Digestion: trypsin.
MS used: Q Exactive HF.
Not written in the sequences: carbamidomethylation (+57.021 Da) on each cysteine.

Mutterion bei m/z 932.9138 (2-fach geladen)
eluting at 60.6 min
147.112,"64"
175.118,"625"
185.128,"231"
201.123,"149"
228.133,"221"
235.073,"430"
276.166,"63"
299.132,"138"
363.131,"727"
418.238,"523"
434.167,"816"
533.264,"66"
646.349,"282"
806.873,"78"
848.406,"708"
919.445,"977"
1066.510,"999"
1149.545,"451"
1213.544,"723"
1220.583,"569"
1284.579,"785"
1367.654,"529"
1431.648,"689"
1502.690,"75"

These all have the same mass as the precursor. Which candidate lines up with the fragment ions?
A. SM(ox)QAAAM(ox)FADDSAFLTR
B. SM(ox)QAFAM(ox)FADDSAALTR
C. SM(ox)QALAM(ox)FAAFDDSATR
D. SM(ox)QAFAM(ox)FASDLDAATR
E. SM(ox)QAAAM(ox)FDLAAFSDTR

Answer: D

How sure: 99%
Peak assignments:
  1066.51 y10
  919.45 y9
  434.17 b4
  1284.58 y12
  363.13 b3
  1213.54 y11
  848.41 y8
  1431.65 y13
  175.12 y1
  1220.58 y12-CH4SO
  1367.65 y13-CH4SO
  418.24 y4
  1149.55 y11-CH4SO
  235.07 b2
  646.35 y6
  299.13 b3-CH4SO
  806.87 y15-H2O++
  1502.69 y14
  533.26 y5
  276.17 y2